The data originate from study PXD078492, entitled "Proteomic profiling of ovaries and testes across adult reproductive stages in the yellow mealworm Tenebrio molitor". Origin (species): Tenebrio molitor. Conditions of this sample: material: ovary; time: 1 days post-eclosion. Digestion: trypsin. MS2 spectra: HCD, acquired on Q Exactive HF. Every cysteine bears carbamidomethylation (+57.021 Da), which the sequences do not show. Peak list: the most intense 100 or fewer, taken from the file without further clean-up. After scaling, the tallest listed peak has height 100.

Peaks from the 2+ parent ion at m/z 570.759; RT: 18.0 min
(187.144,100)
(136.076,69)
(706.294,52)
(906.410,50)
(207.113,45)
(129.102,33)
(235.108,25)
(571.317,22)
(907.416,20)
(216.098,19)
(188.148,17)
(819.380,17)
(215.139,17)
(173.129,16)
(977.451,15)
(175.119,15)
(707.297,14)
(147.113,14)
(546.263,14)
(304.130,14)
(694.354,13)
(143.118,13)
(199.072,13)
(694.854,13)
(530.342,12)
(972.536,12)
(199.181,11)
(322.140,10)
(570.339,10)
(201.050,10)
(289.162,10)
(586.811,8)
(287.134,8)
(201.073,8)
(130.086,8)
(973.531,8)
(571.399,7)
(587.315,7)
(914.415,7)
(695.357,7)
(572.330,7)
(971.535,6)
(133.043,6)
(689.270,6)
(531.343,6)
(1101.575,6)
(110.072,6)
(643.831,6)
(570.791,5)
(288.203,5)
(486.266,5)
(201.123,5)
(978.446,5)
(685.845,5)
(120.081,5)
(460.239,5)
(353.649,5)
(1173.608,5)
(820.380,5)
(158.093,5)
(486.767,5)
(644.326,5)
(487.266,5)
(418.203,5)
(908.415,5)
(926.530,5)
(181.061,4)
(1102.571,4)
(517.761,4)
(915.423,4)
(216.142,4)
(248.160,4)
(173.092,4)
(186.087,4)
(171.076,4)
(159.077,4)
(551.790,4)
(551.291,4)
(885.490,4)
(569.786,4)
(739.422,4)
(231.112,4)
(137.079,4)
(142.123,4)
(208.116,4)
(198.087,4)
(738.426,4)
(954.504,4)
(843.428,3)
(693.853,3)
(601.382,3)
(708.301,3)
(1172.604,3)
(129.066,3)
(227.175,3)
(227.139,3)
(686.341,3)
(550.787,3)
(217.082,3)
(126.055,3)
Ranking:
* YASICQENR | 99%
PTMs: only the fixed ones
Calculated mass: 1139.5030 Da
Share of listed intensity explained: 40%
Bonds covered: 8 of 8
Species: Tenebrio molitor
Neutral mass: 1139.503 Da
Stretches of unproven order: none
What each peak is:
  133.043 immonium C(cam)
  136.076 immonium Y
  137.079 immonium Y iso1
  158.093 y1-NH3
  175.119 y1
  207.113 a2
  208.116 a2 iso1
  235.108 b2
  289.162 y2
  304.130 b3-H2O
  322.140 b3
  353.649 y5(2+)
  418.203 y3
  546.263 y4
  689.270 y5-NH3
  706.294 y5
  707.297 y5 iso1
  708.301 y5 iso2
  819.380 y6
  820.380 y6 iso1
  906.410 y7
  907.416 y7 iso1
  908.415 y7 iso2
  977.451 y8
  978.446 y8 iso1